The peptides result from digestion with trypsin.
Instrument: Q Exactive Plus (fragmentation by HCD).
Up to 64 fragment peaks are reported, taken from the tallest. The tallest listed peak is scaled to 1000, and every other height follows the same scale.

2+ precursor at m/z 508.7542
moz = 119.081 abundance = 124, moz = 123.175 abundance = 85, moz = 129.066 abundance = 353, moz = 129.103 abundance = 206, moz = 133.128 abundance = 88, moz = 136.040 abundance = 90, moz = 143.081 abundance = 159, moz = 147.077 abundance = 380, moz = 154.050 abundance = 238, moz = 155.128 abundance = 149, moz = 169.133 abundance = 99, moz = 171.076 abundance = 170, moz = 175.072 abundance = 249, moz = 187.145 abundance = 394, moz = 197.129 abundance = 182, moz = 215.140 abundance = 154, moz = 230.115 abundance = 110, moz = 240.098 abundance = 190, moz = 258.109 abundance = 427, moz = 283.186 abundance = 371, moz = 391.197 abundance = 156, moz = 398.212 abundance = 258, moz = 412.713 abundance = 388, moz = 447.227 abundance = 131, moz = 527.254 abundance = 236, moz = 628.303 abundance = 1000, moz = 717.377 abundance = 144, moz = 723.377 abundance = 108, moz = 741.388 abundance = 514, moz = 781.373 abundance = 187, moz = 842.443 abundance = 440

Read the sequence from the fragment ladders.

With m/z 508.7542 and charge 2+, the precursor has a neutral mass of 1015.494 Da.

y ions read from the C-terminal end; the starting point is water plus a proton (19.018):
y1 155.128: +136.110 = K(+8.01)
y? 283.186: +128.058 = a gap that fits Q, or A + G (order open)
y? 398.212: +115.026 = D
y? 527.254: +129.042 = E
y? 628.303: +101.049 = T
y? 741.388: +113.085 = L/I
y? 842.443: +101.055 = T
Gap from the last y ion to MH+: 174.06 = a gap that fits A + C, or S + S (order open)

Combined: (174.06 Da)TLTED(128.058 Da)K(+8). These steps give only the mass of each gap. L is written for L/I.

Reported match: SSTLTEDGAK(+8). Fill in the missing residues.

The gap of 174.06 is SS, calculated 174.064.
The gap of 128.058 is GA, calculated 128.059.
Peptide mass: 1015.491 Da (calculated).

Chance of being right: 99%
Peak labels:
mz,ion
129.066,internal-GA
147.077,a2+
155.128,y1+
175.072,b2+
187.145,internal-TL-CO
197.129,internal-TL-H2O
215.140,internal-TL
258.109,b3-H2O+
283.186,y3+
398.212,y4+
412.713,y8-H2O++
527.254,y5+
628.303,y6+
723.377,y7-H2O+
741.388,y7+
842.443,y8+